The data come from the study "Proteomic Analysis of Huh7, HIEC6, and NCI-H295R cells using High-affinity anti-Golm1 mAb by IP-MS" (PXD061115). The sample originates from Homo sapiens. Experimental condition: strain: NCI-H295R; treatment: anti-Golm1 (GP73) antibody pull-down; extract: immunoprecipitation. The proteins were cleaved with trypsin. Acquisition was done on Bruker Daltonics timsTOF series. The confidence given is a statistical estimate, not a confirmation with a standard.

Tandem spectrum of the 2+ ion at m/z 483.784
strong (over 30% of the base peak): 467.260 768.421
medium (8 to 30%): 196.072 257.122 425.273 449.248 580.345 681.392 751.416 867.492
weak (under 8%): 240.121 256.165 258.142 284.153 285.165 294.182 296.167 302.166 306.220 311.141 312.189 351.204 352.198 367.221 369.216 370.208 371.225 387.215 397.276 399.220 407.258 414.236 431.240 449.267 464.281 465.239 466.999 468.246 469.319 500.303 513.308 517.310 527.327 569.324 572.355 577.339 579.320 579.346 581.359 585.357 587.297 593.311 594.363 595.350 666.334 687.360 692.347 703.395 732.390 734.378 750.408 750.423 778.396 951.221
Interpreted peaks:
257.122 y2
294.182 int TLP-H2O
312.189 int TLP
352.198 y3-H2O
369.216 b4-H2O
370.208 y3
399.220 int STLP
425.273 int TLPI
449.248 y4-H2O
467.260 y4
500.303 b5
579.346 b6-H2O
580.345 y5
681.392 y6
750.408 y7-H2O
768.421 y7
867.492 y8
First choice: VVSTLPITH
Estimated probability: 99%
Mods: none
Chemical formula: C44H75N11O13
Theoretical neutral mass: 965.5546 Da
Share of listed intensity explained: 62%
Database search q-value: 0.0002
Specificity: one end was not made by the enzyme
Stretches of unproven order: T8-H9